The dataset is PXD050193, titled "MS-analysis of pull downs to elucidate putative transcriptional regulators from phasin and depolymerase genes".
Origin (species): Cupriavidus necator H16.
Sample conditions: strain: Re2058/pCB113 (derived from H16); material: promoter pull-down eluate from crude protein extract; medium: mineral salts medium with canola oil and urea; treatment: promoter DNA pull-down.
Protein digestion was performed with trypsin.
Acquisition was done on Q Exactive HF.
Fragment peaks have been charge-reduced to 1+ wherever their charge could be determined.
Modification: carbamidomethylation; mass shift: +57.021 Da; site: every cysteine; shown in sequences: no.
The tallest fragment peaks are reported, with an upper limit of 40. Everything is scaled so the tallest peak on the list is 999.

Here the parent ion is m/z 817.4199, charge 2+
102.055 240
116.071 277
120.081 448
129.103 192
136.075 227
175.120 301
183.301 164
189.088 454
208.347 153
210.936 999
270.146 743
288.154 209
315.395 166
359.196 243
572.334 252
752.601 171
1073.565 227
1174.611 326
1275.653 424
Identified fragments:
175.120 y1
572.334 y4
1073.565 y8
1174.611 y9
1275.653 y10
189.088 b2
288.154 b3
359.196 b4
270.146 b3-H2O
102.055 imm. E
120.081 imm. F
Shortlist:
1. STVATTSEVWHFLR	firm
Modified residues: none
Precursor mass error: -0.5 ppm
Intensity explained: 62%
Backbone bonds with an ion: 7 of 13
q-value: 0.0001
Organism: Cupriavidus necator